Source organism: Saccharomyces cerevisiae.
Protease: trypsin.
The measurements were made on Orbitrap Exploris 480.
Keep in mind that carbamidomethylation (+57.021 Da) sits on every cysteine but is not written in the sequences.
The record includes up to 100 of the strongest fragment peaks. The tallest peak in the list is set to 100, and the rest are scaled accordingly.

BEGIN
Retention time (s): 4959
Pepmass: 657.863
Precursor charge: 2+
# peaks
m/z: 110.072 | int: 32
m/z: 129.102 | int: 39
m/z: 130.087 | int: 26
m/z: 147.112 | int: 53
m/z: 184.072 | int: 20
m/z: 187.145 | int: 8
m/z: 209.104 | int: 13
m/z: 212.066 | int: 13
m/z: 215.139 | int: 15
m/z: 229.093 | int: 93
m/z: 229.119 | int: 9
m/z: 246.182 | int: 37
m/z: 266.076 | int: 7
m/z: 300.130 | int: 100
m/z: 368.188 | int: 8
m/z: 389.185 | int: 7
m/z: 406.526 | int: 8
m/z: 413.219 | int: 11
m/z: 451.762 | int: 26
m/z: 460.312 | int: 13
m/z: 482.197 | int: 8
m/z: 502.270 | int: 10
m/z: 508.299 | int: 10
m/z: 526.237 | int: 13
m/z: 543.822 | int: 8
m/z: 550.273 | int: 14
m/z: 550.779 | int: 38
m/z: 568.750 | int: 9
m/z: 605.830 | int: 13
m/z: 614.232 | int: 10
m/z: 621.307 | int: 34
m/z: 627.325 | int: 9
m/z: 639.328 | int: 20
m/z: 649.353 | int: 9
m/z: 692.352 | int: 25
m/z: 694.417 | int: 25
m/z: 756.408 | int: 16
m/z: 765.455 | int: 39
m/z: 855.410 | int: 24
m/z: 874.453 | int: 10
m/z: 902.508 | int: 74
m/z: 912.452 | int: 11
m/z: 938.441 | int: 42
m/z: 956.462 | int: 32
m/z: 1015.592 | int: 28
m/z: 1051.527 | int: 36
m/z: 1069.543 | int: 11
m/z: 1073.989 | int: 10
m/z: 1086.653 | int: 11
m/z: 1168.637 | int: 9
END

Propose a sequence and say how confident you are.
NNAIHAAYTIVK (confidence 99%)

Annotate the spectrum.
mz,ion
110.072,H immonium
129.102,y1-H2O
130.087,y1-NH3
147.112,y1
187.145,internal-TI-CO
209.104,internal-HA
212.066,b2-NH3
215.139,internal-TI
229.093,b2
246.182,y2
300.130,b3
413.219,b4
451.762,y8 2+
460.312,y4
508.299,y9 2+
543.822,y10 2+
550.273,b5
621.307,b6
649.353,parent-NH3 2+
692.352,b7
694.417,y6
765.455,y7
855.410,b8
902.508,y8
938.441,b9-H2O
956.462,b9
1015.592,y9
1051.527,b10-H2O
1069.543,b10

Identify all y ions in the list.
y1, y2, y4, y6, y7, y8, y9 and y10.

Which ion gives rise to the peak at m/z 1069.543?
The identity of the m/z 1069.543 peak is b10: the first 10 residues (NNAIHAAYTI), charge 1+.

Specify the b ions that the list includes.
b2, b3, b4, b5, b6, b7, b8, b9 and b10.